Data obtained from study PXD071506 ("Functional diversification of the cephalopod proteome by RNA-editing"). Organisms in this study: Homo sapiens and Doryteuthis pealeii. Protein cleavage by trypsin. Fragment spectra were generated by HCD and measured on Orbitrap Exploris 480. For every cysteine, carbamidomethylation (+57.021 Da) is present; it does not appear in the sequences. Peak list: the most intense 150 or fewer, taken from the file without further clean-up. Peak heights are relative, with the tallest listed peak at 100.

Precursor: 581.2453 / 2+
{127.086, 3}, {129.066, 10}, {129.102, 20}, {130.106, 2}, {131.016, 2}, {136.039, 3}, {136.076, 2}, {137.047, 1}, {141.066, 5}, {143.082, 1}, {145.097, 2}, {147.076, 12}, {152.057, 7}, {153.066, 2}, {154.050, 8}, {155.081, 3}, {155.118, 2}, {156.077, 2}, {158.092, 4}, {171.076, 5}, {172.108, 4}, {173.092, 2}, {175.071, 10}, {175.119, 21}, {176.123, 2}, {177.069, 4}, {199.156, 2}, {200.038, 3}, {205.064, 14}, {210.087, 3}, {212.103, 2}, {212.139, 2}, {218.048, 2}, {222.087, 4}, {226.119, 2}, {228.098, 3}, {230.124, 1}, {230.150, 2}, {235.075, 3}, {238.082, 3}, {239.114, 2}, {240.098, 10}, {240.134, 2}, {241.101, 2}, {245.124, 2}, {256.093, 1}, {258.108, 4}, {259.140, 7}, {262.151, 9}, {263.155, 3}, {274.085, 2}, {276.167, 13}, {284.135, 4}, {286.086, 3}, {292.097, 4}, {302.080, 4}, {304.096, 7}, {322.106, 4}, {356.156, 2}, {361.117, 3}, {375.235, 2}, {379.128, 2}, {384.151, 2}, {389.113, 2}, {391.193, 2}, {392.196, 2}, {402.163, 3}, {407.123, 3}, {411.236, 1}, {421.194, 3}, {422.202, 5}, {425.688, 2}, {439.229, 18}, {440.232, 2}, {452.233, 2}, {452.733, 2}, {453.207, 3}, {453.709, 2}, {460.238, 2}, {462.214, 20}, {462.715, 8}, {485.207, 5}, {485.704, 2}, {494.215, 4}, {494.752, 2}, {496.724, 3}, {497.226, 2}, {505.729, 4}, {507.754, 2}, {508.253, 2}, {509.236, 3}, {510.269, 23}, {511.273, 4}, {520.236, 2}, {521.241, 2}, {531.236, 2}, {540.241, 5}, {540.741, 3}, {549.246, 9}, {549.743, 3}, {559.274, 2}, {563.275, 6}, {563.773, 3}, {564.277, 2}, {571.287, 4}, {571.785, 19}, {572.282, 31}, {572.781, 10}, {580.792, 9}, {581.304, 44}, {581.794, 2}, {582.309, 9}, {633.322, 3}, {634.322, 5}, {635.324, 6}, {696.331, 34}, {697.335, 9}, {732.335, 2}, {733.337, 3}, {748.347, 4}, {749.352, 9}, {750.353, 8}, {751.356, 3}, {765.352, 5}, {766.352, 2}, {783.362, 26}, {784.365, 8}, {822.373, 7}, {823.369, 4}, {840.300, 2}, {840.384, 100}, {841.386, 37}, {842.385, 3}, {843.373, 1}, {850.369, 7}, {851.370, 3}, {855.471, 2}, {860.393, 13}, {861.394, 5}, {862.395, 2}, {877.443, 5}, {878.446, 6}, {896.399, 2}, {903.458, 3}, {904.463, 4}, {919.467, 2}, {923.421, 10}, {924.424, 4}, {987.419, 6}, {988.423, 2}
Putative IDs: {"SSM[+15.9949]GSN[+0.9840]AAYTR": "95%"}
Mods: oxidation on M3 and deamidation on N6 | Calculated monoisotopic mass: 1160.4768 Da | Precursor error: -0.6 ppm | Backbone bonds with an ion: 8 of 10 | Residues whose order the peaks leave open: N6-A7
Peak annotations:
136.076 imm Y
143.082 internal AA
147.076 a2
158.092 y1-NH3
175.071 b2
175.119 y1
176.123 y1 M+1
177.069 internal M[+15.9949]G-CO
205.064 internal M[+15.9949]G
235.075 internal SM[+15.9949]
258.108 b3-CH4SO
259.140 y2-NH3
274.085 internal SM[+15.9949]G-H2O
276.167 y2
292.097 internal SM[+15.9949]G
304.096 b3-H2O
322.106 b3
361.117 b4-H2O
379.128 b4
402.163 b5-CH4SO
407.123 internal M[+15.9949]GSN[+0.9840]
422.202 y3-NH3
439.229 y3
440.232 y3 M+1
462.214 y9-CH4SO++
462.715 y9-CH4SO++ M+1
485.207 y9-H2O++
485.704 y9-H2O++ M+1
494.215 y9++
510.269 y4
511.273 y4 M+1
549.246 parent-CH4SO++
549.743 parent-CH4SO++ M+1
696.331 y6
697.335 y6 M+1
765.352 y7-H2O
766.352 y7-H2O M+1
783.362 y7
784.365 y7 M+1
822.373 y8-H2O
823.369 y8-H2O M+1
840.384 y8
841.386 y8 M+1
842.385 y8 M+2
923.421 y9-CH4SO
924.424 y9-CH4SO M+1
987.419 y9
988.423 y9 M+1